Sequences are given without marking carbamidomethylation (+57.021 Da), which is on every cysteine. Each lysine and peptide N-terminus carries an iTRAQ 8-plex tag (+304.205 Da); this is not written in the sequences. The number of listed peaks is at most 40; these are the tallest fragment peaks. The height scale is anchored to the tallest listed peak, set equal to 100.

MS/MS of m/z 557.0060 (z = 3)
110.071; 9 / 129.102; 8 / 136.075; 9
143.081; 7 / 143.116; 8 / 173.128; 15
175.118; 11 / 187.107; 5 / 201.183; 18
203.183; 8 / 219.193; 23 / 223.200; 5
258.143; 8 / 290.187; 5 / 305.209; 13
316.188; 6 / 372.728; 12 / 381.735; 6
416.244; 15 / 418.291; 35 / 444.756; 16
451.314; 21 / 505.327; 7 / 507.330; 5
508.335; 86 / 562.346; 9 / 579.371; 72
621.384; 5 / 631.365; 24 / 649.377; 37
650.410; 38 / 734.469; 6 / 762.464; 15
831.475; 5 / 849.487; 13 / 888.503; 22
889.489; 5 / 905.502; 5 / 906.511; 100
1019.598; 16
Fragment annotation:
y1	451.314
y2	508.335
y3	579.371
y3(2+)	290.187
y4	650.410
b1	418.291
b2	505.327
b3	562.346
b4	649.377
b5	762.464
b6	849.487
b7	906.511
b8	1019.598
b4-H2O	631.365
b6-H2O	831.475
b7-H2O	888.503
a4	621.384
a5	734.469
internal AA	143.081
internal GSL	258.143
intact tag	305.209
Best candidate: ISGSLSGLAAGK
Confidence in the match: secure
Alternatives: none
Mods: only the fixed ones | Monoisotopic mass: 1668.0031 Da | Share of listed intensity explained: 74% | Observed mass: 1667.996 Da | Stretches of unproven order: none

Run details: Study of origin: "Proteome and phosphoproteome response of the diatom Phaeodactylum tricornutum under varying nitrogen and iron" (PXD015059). Organism(s): Phaeodactylum tricornutum. Experimental condition: material: cells; fraction: fraction 2. The experiment used LTQ Orbitrap Velos as its mass spectrometer.